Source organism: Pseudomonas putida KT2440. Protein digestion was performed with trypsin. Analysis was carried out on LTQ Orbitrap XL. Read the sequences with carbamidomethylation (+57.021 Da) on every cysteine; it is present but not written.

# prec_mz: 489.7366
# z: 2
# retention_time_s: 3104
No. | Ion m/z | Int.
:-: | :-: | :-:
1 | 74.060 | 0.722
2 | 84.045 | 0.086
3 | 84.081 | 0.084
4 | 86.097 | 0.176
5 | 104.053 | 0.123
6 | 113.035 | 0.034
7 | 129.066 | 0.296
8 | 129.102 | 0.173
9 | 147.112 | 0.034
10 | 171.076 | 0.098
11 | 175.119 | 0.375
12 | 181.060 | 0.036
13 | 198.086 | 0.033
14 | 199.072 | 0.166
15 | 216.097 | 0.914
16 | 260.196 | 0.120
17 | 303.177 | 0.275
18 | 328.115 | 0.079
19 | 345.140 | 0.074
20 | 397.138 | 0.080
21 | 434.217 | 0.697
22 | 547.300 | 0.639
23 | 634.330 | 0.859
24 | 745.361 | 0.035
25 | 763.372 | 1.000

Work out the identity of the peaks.
y1	175.119
y2	303.177
y3	434.217
y4	547.300
y5	634.330
y6	763.372
b2	216.097
b3	345.140
y6-H2O	745.361
b2-H2O	198.086
b2-NH3	199.072
b3-NH3	328.115
a1	74.060
immonium E-H2O	84.045
immonium L/I	86.097
immonium M	104.053

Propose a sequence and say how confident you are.
1) TNESLMQR [secure, 99%]

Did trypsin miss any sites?
Zero missed sites.

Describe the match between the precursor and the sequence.
Error in ppm: -1.4 (calculated m/z 489.7373).